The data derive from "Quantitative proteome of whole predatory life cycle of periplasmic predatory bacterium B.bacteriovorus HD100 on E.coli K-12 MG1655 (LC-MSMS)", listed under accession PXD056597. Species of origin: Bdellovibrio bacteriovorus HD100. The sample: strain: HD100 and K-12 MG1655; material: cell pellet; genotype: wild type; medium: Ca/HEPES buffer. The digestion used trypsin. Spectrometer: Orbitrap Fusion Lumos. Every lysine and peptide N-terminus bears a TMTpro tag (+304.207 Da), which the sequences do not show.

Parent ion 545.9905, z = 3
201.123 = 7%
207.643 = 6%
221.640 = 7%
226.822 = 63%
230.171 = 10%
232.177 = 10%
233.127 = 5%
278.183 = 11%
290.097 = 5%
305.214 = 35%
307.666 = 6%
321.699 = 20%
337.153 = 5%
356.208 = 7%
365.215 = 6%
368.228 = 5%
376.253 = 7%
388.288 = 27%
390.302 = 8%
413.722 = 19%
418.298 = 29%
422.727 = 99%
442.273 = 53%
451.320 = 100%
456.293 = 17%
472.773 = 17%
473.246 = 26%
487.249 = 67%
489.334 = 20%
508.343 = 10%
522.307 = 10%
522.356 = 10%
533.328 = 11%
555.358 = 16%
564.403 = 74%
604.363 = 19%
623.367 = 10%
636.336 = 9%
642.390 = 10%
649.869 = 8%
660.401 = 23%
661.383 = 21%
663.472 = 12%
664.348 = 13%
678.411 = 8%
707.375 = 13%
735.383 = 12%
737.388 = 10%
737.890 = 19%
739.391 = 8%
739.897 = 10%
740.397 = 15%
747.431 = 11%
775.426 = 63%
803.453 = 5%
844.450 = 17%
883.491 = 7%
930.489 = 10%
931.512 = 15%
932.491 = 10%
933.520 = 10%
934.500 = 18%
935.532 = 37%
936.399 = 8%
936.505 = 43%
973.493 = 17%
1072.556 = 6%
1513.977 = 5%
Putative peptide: HLSSDEVLK
Estimated probability: 0.99
Chemical formula: C60[13C]14H124N14[15N]4O22
Calculated mass: 1634.9489 Da
Precursor error: +0.5 ppm
Backbone bonds with an ion: 8 of 8
Organism: Bdellovibrio bacteriovorus
Precursor neutral mass: 1634.950 Da
Matched peaks:
201.123	int. LS
221.640	b1 2+
278.183	b2 2+
290.097	int. SSD
305.214	whole tag
321.699	b3 2+
356.208	b4-H2O 2+
365.215	b4 2+
413.722	b5-H2O 2+
422.727	b5 2+
442.273	b1
451.320	y1
487.249	b6 2+
555.358	b2
564.403	y2
642.390	b3
663.472	y3
844.450	b5
973.493	b6
1072.556	b7